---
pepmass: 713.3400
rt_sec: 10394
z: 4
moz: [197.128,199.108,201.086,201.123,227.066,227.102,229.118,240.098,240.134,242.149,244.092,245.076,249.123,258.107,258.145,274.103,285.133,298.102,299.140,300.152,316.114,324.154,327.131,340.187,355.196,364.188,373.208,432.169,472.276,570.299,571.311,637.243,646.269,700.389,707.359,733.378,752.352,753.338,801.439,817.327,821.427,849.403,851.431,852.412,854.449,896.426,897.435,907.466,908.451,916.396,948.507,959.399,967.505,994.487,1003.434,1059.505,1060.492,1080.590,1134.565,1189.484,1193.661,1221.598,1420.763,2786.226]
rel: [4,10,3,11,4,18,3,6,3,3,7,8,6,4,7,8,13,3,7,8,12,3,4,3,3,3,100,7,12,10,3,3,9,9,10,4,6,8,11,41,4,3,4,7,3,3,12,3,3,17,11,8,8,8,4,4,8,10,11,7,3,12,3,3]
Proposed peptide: EADRGGKFHM(ox)VDGNVSGEFTDLVPEK (prob. 90%)
Calculated monoisotopic mass: 2849.3290 Da | Share of listed intensity explained: 39% | Bond coverage: 9 of 25 | Taxon: Homo sapiens | Observed mass: 2849.331 Da | Residues whose order the peaks leave open: E1-A2, R4-V15, G17-E18, D21-L22, P24-K26
Identified fragments: y3 373.208, y4 472.276, y6 700.389, y7 801.439, y8 948.507, y10 1134.565, y11 1221.598, b2 201.086, b3 316.114, y2-H2O 258.145, y3-H2O 355.196, y19-NH3++ 1060.492, b3-H2O 298.102, SGE internal 274.103, FHM(ox) internal 432.169

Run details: The origin of the sample is Homo sapiens. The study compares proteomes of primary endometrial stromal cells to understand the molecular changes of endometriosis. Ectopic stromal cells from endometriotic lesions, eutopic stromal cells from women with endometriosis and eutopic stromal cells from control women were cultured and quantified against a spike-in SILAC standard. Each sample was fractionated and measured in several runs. Fragmentation type: HCD.